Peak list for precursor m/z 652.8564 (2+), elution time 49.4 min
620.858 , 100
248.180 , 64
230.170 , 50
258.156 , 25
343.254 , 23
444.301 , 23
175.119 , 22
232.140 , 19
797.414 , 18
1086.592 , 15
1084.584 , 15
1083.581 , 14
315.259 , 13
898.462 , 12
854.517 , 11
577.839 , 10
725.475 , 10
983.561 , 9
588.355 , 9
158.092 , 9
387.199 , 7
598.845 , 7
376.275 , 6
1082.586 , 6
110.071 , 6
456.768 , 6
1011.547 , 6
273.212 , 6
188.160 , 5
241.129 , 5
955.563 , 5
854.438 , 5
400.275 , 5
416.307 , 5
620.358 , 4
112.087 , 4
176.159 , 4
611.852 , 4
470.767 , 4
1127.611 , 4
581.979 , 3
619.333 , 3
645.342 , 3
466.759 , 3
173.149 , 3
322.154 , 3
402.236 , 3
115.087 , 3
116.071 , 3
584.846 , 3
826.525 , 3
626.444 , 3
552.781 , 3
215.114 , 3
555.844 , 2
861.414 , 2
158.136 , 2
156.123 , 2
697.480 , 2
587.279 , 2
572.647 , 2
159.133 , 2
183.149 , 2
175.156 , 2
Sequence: (+229.16)-LTPLAEEM(+15.99)R
Match confidence: high
Mods: a TMT 6/10/11-plex tag on the N-terminus and oxidation on M8 | Formula: C53[13C]4H98N13[15N]O18S | Calculated mass: 1303.7009 Da | Mass error: -2.0 ppm | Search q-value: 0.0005 | From protein: Apolipoprotein A-I (APOA1, A0A9L0RR06) | Organism: Equus caballus | Precursor neutral mass: 1303.698 Da | Order taken from the database: P3-A5
Marked peaks:
mz,ion
112.09,imm. R-NH3
158.09,y1-NH3
175.12,y1
230.17,tag ion
258.16,y2-CH4SO
315.26,a1
322.15,y2
343.25,b1
387.20,y3-CH4SO
416.31,a2
444.30,b2
587.28,y5-CH4SO
620.86,parent-CH4SO^2
697.48,a5
725.48,b5
797.41,y7-CH4SO
826.53,a6
854.52,b6
861.41,y7
898.46,y8-CH4SO
955.56,a7
983.56,b7

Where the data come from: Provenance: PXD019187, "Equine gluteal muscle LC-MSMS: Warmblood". Organism of origin: Equus caballus. The sample: strain: Warmblood; material: gluteus medius muscle; mixed groups: myofibrillar myopathy and control horses in one TMT10 set; extract: RIPA buffer protein extract, tryptic peptides. The enzyme used for digestion was trypsin. Acquisition instrument: Q Exactive HF.